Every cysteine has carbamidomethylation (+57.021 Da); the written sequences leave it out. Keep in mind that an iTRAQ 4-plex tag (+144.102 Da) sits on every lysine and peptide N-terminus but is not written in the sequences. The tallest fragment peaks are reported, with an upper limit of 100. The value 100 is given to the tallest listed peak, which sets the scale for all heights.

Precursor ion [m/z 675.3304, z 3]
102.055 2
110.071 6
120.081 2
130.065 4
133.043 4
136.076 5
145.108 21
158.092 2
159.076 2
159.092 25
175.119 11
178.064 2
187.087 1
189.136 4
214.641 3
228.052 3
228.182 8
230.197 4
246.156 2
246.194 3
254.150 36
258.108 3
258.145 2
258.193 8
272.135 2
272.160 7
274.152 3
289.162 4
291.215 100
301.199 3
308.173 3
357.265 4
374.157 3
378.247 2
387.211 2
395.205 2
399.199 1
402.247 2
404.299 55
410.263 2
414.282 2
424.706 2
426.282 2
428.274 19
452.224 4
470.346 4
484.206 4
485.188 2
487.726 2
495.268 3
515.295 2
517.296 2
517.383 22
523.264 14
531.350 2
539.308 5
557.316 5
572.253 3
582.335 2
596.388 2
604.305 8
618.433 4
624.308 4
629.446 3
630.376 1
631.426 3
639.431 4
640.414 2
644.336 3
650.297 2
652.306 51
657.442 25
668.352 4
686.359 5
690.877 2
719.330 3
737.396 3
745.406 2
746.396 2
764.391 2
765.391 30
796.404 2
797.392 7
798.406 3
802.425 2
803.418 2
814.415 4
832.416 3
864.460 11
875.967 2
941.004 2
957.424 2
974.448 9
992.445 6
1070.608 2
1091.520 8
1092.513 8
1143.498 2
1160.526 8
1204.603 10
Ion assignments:
| m/z | ion |
|---|---|
| 102.06 | immonium E |
| 110.07 | immonium H |
| 133.04 | immonium C(cam) |
| 136.08 | immonium Y |
| 145.11 | tag ion |
| 159.09 | immonium W |
| 214.64 | y2++ |
| 258.11 | int(QE) |
| 291.22 | y1 |
| 308.17 | b1 |
| 395.21 | b2 |
| 399.20 | y5-NH3++ |
| 410.26 | y2-H2O |
| 428.27 | y2 |
| 452.22 | b3 |
| 487.73 | y6++ |
| 495.27 | a4 |
| 523.26 | b4 |
| 539.31 | y3-H2O |
| 557.32 | y3 |
| 572.25 | y7-NH3++ |
| 624.31 | a5 |
| 652.31 | b5 |
| 668.35 | y4-H2O |
| 686.36 | y4 |
| 737.40 | a6 |
| 765.39 | b6 |
| 796.40 | y5-H2O |
| 797.39 | y5-NH3 |
| 814.42 | y5 |
| 864.46 | b7 |
| 957.42 | y6-NH3 |
| 974.45 | y6 |
| 1143.50 | y7-NH3 |
| 1160.53 | y7 |
Proposed sequence: YSGAELVWCQEEHK, probability 0.99
Mods: only the fixed ones | Elemental formula: C84[13C]6H134N22[15N]2O27S | Share of listed intensity explained: 53% | Source protein: 2-oxoglutarate dehydrogenase-like, mitochondrial (Ogdhl, E9Q7L0) | Organism: Mus musculus | Precursor neutral mass: 2022.969 Da

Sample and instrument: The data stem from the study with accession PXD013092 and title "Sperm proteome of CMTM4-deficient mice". Species sampled: Mus musculus. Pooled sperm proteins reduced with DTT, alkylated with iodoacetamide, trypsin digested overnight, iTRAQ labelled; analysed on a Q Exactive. Enzyme used for proteolysis: trypsin. Instrument used: Q Exactive.